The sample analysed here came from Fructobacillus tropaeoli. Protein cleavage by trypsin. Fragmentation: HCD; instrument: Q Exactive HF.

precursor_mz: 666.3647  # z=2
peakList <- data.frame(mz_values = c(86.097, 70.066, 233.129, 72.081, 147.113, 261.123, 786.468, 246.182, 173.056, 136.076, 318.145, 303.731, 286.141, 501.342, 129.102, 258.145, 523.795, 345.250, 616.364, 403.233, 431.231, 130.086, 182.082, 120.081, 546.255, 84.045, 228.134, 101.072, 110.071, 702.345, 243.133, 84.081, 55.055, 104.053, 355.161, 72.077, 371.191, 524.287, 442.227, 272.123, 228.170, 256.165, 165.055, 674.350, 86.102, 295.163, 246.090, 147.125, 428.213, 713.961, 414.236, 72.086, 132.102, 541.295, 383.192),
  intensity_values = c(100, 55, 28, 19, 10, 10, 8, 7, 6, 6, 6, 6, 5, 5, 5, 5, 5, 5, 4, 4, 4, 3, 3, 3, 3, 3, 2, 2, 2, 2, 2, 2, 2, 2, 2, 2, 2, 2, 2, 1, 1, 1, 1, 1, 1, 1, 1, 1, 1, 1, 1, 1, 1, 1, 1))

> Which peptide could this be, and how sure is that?
DGLPYGIDGVVVK 99%

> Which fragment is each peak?
- Imm-L/I, 86.10
- Imm-P, 70.07
- int. PY-CO, 233.13
- Imm-V, 72.08
- y1, 147.11
- int. PY, 261.12
- y8, 786.47
- y2, 246.18
- b2, 173.06
- Imm-Y, 136.08
- int. PYG, 318.15
- b3, 286.14
- y5, 501.34
- y1-H2O, 129.10
- a3, 258.15
- y10^2+, 523.80
- y3, 345.25
- y6, 616.36
- int. GLPY, 431.23
- y1-NH3, 130.09
- b5, 546.26
- Imm-K-NH3, 84.08
- int. DGVV, 371.19
- int. DGV, 272.12
- y2-H2O, 228.17
- int. GVV, 256.17
- b4, 383.19

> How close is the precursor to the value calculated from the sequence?
m/z (calc) = 666.3639; error = +1.2 ppm.

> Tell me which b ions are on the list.
b2, b3, b4 and b5.